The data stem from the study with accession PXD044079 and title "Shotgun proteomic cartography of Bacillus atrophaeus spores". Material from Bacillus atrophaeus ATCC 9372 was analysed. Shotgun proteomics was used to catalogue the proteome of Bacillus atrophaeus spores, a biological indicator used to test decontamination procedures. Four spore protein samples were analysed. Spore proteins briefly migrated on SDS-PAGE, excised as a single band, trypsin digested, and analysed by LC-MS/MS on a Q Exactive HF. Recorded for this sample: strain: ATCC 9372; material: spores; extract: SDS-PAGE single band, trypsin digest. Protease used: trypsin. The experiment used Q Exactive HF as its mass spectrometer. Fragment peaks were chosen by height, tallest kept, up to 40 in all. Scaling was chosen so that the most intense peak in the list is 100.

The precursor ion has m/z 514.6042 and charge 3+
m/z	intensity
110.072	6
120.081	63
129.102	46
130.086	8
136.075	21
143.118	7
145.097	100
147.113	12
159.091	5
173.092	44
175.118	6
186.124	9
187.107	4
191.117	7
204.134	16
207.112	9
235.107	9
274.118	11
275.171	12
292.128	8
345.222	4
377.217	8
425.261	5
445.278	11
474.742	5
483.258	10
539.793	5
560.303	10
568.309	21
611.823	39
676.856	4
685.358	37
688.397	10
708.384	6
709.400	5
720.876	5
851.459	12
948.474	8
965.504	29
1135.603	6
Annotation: y1 +K = 147.113 | y2 +G = 204.134 | y3 +A = 275.171 | y5 +GL = 445.278 | y6 +D = 560.303 | y7 +K = 688.397 | y8 +Y = 851.459 | y9 +N = 965.504 | y9++ = 483.258 | y10++ +I = 539.793 | y11 +G = 1135.603 | y11++ = 568.309 | y12++ +S = 611.823 | y13++ +F = 685.358 | y14++ +A = 720.876 | b2 +TA = 173.092 | y1-H2O = 129.102 | y1-NH3 = 130.086 | y2-H2O = 186.124 | y2-NH3 = 187.107 | y9-NH3 = 948.474 | y9-NH3++ = 474.742 | a2 = 145.097 | FS-CO internal = 207.112 | FS internal = 235.107 | FSG-H2O internal = 274.118 | FSG internal = 292.128 | F immonium = 120.081 | Y immonium = 136.075
Peptide call: TAFSGINYKDGLAGK (0.99)
Modified residues: none
Molecular formula: C69H108N18O22
Monoisotopic mass: 1540.7886 Da
Precursor mass error: +1.4 ppm
Bonds covered: 13 of 14
Protein's organism: Bacillus atrophaeus
Order taken from the database: G11-L12